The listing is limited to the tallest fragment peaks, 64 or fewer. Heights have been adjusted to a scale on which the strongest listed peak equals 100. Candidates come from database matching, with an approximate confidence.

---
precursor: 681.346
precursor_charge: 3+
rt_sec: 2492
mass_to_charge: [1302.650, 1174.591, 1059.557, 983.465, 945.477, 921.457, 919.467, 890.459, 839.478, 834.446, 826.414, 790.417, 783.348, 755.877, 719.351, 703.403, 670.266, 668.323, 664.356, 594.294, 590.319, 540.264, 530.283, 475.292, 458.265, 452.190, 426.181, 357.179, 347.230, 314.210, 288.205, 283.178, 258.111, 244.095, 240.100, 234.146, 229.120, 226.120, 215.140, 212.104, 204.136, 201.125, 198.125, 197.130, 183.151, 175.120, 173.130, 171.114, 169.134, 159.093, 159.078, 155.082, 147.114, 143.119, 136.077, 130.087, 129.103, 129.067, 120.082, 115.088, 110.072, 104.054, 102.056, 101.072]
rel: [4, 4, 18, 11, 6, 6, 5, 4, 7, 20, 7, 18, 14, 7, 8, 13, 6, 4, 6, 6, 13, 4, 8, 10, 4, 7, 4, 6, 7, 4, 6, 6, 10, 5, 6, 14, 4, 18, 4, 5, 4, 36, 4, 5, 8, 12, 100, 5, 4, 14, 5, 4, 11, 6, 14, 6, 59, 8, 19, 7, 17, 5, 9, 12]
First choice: SILAM(ox)HAQDPQMLDQLSK - 0.99
Modifications: oxidation on M5
Molecular formula: C86H144N24O29S2
Calculated mass: 2040.9972 Da
Matched intensity: 64%
Organism: Homo sapiens
Measured neutral mass: 2041.016 Da
Annotation:
- imm(Q), 101.072
- imm(M), 104.054
- imm(H), 110.072
- y1-H2O, 129.103
- y1-NH3, 130.087
- y1, 147.114
- a2, 173.130
- int PQ-CO, 198.125
- b2, 201.125
- int PQ, 226.120
- int LD, 229.120
- y2, 234.146
- int QD, 244.095
- b3, 314.210
- y3, 347.230
- int LDQ, 357.179
- int HAQD, 452.190
- y4-NH3, 458.265
- y4, 475.292
- y9²⁺, 530.283
- y5, 590.319
- y6, 703.403
- y13²⁺, 755.877
- y7, 834.446
- b9-CH4SO, 919.467
- y16²⁺, 921.457
- y8-NH3, 945.477
- b9, 983.465
- y9, 1059.557
- y10, 1174.591
- y11, 1302.650

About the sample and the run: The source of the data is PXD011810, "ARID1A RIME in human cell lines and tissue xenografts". The sample comes from Homo sapiens. Experimental condition: treatment: BRG1 immunoprecipitation; extract: chromatin-bound proteins (RIME); method: Q Exactive HF, data-dependent MS2, label-free. Protease used: trypsin. The fragments were produced by HCD.